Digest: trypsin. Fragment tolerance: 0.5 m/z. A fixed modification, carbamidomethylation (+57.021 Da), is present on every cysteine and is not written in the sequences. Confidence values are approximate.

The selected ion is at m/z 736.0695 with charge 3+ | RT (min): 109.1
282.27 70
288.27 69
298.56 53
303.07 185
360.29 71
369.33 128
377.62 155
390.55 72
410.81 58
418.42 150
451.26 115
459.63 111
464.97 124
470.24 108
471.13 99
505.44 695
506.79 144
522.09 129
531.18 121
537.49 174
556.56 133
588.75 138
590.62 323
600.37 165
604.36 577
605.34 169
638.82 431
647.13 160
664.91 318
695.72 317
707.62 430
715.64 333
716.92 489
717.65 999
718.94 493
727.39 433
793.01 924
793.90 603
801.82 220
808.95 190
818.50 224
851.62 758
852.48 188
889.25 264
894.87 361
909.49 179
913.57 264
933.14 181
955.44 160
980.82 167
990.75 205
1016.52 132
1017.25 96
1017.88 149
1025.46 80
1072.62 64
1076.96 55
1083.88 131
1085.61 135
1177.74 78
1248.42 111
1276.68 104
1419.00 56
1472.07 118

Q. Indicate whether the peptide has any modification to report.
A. No modifications to list.

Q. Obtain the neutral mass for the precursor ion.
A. First m/z − 1.00728, then × 3: 2205.187 Da.

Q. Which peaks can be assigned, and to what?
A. y3 or y6^2 303.07; y4 418.42; y5 505.44; y11-H2O^2 556.56; b10^2 588.75; y6 604.36; y6 M+1 605.34; b11^2 638.82; y7 717.65; b14-H2O^2 793.01; b14^2 801.82; y8 818.50; b15^2 851.62; b16^2 894.87; b7 909.49; y9-H2O 913.57; y18^2 990.75; b19^2 1016.52

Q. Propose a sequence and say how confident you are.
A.
  IIYYPQMAPVVITLVSDGAR	99%

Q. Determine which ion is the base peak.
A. Ion y7 is the peak at m/z 717.65: the last 7 residues (LVSDGAR), charge 1+.

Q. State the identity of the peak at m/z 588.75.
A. Peak at m/z 588.75, assigned b10^2: the first 10 residues (IIYYPQMAPV), charge 2+.